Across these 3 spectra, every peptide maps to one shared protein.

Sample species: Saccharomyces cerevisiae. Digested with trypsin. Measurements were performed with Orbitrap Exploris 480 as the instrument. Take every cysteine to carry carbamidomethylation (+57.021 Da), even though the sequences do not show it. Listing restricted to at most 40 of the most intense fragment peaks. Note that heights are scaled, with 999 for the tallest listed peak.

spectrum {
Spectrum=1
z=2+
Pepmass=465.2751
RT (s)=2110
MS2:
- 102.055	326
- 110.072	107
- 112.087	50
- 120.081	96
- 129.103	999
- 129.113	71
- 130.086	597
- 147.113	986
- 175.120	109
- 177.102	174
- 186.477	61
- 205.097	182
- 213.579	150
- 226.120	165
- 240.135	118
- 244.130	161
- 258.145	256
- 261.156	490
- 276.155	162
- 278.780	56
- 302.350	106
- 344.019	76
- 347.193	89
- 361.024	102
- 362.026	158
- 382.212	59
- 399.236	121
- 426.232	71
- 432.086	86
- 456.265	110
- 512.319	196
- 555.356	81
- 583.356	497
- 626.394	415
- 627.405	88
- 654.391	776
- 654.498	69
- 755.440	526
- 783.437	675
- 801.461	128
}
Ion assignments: 102.055 [immonium E], 112.087 [immonium R-NH3], 129.103 [y1-H2O], 129.113 [a1], 130.086 [y1-NH3], 147.113 [y1], 258.145 [y2-H2O], 276.155 [y2], 347.193 [y3], 382.212 [b3-NH3], 399.236 [b3], 456.265 [p-H2O++], 512.319 [b4], 583.356 [b5], 654.391 [b6], 755.440 [a7], 783.437 [b7]
Top hit: RLEIAAEK - 0.99

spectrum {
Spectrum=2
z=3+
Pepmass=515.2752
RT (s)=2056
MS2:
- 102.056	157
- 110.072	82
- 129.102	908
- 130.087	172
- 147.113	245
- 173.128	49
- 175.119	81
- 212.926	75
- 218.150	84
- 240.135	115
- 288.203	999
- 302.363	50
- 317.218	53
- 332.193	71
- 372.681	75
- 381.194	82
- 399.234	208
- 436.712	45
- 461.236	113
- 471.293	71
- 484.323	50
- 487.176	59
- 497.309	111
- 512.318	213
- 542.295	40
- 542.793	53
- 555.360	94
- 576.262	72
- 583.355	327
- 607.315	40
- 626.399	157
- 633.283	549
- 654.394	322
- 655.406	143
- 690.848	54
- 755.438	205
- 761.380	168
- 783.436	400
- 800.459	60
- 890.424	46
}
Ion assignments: 102.056 [immonium E], 129.102 [y1-H2O], 130.087 [y1-NH3], 147.113 [y1], 218.150 [y2], 332.193 [y3], 372.681 [y7-NH3++], 381.194 [y7++], 399.234 [b3], 436.712 [y8-H2O++], 461.236 [y4], 484.323 [a4], 512.318 [b4], 542.295 [b10++], 542.793 [b10++ 13C], 555.360 [a5], 576.262 [y5], 583.355 [b5], 626.399 [a6], 633.283 [y6], 654.394 [b6], 690.848 [b13-NH3++], 755.438 [a7], 761.380 [y7], 783.436 [b7], 890.424 [y8]
Top hit: RLEIAAEKGDENAK - 0.99

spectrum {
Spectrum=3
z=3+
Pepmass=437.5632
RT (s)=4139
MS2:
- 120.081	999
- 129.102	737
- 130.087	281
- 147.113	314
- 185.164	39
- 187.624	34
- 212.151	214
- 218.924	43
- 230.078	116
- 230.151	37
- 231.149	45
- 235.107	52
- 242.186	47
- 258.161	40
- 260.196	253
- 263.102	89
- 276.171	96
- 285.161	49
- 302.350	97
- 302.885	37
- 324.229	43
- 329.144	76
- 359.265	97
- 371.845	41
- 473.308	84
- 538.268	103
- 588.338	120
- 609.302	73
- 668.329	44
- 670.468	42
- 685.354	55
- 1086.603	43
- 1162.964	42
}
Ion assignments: 120.081 [immonium F], 129.102 [y1-H2O], 130.087 [y1-NH3], 147.113 [y1], 230.078 [int ND], 235.107 [int FD-CO], 242.186 [y2-H2O], 258.161 [b2-H2O], 260.196 [y2], 263.102 [int FD], 276.171 [b2], 329.144 [int DNV], 359.265 [y3], 473.308 [y4], 538.268 [b4], 588.338 [y5], 609.302 [b5], 685.354 [y6-NH3]
Top hit: FKFDANDNVLK - 0.99

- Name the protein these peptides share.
  DNA-directed RNA polymerase, mitochondrial (RPO41, P13433).

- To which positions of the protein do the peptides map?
  FKFDANDNVLK (363-373), RLEIAAEK (989-996), RLEIAAEKGDENAK (989-1002).

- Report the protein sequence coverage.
  Out of 1351 residues, 25; that is 2%.